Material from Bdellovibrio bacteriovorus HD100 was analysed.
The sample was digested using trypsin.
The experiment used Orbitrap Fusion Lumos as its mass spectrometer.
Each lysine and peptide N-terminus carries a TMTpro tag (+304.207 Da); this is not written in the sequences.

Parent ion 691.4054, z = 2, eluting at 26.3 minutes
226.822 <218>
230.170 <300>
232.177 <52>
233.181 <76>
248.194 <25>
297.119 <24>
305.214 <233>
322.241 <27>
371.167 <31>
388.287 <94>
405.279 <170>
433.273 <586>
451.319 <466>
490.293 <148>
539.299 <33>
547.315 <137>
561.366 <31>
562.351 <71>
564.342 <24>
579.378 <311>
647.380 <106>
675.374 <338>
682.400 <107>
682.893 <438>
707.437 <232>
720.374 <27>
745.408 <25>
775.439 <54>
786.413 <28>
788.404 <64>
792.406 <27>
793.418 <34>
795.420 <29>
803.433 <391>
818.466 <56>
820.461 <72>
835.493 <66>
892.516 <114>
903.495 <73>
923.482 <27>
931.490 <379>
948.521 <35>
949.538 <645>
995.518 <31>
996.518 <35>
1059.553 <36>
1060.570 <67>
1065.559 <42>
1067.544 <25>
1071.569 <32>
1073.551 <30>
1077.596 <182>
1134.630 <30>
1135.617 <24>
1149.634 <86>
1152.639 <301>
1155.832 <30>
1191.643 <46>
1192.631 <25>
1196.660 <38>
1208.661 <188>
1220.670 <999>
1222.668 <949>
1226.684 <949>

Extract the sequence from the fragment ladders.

In neutral form, the 2+ precursor at m/z 691.4054 has a mass of 1380.796 Da.

y ladder, read from the C-terminal end, beginning with water plus a proton (19.018):
y1 451.319: +432.301 = K(+304.21)
y2 579.378: +128.059 = Q
y3 707.437: +128.059 = Q
y4 835.493: +128.056 = Q
y5 892.516: +57.023 = G
y6 949.538: +57.022 = G
Gap from the last y ion to MH+: 432.27 = Q with the terminal +304.21

b series read N-terminus first; origin at a proton (1.007):
b1 433.273: +432.266 = Q with the terminal +304.21
b2 490.293: +57.020 = G
b3 547.315: +57.022 = G
b4 675.374: +128.059 = Q
b5 803.433: +128.059 = Q
b6 931.490: +128.057 = Q
From the final b ion to the full peptide (MH+, water subtracted): 432.30 = K(+304.21)

The peptide that matches is QGGQQQK, with a calculated mass of 1380.797 Da.

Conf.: confident, 99%
Labelled peaks: 305.214 -> intact tag | 371.167 -> GGQQ internal | 405.279 -> a1 | 433.273 -> b1 | 451.319 -> y1 | 490.293 -> b2 | 547.315 -> b3 | 561.366 -> y2-H2O | 562.351 -> y2-NH3 | 579.378 -> y2 | 647.380 -> a4 | 675.374 -> b4 | 682.400 -> precursor-H2O 2+ | 682.893 -> precursor-NH3 2+ | 707.437 -> y3 | 775.439 -> a5 | 786.413 -> b5-NH3 | 803.433 -> b5 | 818.466 -> y4-NH3 | 835.493 -> y4 | 892.516 -> y5 | 903.495 -> a6 | 931.490 -> b6 | 949.538 -> y6